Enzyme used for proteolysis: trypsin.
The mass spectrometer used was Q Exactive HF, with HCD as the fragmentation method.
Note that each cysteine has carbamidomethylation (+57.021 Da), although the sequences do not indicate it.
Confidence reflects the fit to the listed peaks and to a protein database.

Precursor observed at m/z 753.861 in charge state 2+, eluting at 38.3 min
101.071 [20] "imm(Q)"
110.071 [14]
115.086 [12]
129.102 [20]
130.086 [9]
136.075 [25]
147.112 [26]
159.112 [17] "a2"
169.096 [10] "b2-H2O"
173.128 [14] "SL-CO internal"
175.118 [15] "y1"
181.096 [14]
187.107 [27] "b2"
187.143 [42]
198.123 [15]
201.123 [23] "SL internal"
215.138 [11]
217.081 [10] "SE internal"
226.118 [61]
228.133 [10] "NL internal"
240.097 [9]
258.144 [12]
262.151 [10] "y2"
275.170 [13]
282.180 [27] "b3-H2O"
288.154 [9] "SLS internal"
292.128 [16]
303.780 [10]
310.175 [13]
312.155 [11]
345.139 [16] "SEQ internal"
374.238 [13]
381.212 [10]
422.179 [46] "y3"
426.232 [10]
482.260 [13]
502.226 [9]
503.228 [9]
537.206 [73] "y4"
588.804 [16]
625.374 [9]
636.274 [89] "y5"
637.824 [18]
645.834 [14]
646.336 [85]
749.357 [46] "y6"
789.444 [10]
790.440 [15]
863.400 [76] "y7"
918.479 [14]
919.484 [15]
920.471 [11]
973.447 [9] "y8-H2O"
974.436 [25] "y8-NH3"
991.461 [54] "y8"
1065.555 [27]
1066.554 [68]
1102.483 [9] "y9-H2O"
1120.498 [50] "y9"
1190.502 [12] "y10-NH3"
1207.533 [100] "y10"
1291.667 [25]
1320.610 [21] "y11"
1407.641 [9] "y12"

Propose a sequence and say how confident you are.
VSLSEQNLVDCSR
Estimated probability: 99%
Could also be: none

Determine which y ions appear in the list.
y1, y2, y3, y4, y5, y6, y7, y8, y9, y10, y11 and y12.